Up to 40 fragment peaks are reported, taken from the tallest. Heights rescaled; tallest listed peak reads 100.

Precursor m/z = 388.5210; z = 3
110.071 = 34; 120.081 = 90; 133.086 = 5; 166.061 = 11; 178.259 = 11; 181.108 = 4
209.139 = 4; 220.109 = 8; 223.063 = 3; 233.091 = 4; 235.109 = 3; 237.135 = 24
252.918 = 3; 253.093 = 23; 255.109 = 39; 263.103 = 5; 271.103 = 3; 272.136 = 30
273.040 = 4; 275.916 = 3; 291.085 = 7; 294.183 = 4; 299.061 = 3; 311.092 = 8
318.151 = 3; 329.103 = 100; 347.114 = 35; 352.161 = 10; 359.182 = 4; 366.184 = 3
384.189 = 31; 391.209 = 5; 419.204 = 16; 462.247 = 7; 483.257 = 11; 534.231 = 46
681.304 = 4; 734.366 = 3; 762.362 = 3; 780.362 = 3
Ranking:
1) DRFDFVHDL: confident, 99%
Modified residues: none; Molecular formula: C53H74N14O16; Precursor error: +0.4 ppm; Explained intensity: 62%; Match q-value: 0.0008; From protein: Clathrin heavy chain 1 (CLTC, Q00610); Measured neutral mass: 1162.541 Da; Order taken from the database: D1-R2, H7-L9
Labelled peaks: 120.081 is Imm-F | 534.231 is b4 | 255.109 is b2-NH3 | 110.071 is Imm-H | 384.189 is y3 | 272.136 is b2 | 237.135 is int VH | 253.093 is int HD | 419.204 is b3 | 483.257 is y4 | 352.161 is int VHD | 391.209 is a3 | 263.103 is int FD | 209.139 is int VH-CO | 681.304 is b5 | 762.362 is b6-H2O | 780.362 is b6 | 235.109 is int FD-CO

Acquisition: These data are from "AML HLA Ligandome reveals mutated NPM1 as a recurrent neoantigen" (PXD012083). Species of origin: Homo sapiens. Conditions of this sample: clinical group: acute myeloid leukemia; extract: HLA-bound peptides (immunoprecipitation). The spectra come from peptides that were not subjected to protease digestion. Fragmentation method: HCD.